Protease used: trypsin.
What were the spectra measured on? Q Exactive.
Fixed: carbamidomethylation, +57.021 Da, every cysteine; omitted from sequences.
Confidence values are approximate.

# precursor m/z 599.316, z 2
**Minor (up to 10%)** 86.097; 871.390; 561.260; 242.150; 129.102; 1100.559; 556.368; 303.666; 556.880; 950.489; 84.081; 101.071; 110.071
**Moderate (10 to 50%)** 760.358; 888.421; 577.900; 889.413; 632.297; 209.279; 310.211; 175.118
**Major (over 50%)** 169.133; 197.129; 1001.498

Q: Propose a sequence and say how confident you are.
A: PVLQQAEQER 99%

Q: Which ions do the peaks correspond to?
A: y1 (175.118) | y4 (561.260) | y5 (632.297) | y6 (760.358) | y7 (888.421) | y8 (1001.498) | y9 (1100.559) | b2 (197.129) | b3 (310.211) | y7-NH3 (871.390) | a2 (169.133) | internal LQ (242.150) | immonium L/I (86.097) | immonium Q (101.071)

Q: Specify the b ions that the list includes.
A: b2 and b3.